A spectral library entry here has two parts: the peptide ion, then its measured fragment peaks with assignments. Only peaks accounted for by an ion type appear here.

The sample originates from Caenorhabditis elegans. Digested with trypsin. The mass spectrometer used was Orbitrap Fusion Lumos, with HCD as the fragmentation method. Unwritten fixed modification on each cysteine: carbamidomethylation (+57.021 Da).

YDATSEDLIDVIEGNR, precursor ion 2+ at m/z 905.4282
[1531.782,9] = y14
[1460.723,36] = y13
[1359.679,75] = y12
[1341.660,10] = y12-H2O
[1272.648,48] = y11
[1254.649,11] = y11-H2O
[1143.604,74] = y10
[1028.577,54] = y9
[915.494,71] = y8
[802.410,100] = y7
[785.386,7] = y7-NH3
[687.382,51] = y6
[588.314,40] = y5
[475.230,31] = y4
[451.183,10] = b4
[433.171,13] = b4-H2O
[350.137,18] = b3
[346.185,36] = y3
[332.112,10] = internal SED
[279.099,59] = b2
[251.103,19] = a2
[217.083,20] = internal SE
[175.120,14] = y1
[173.093,6] = internal AT
[136.076,27] = imm Y
Posterior probability: 99%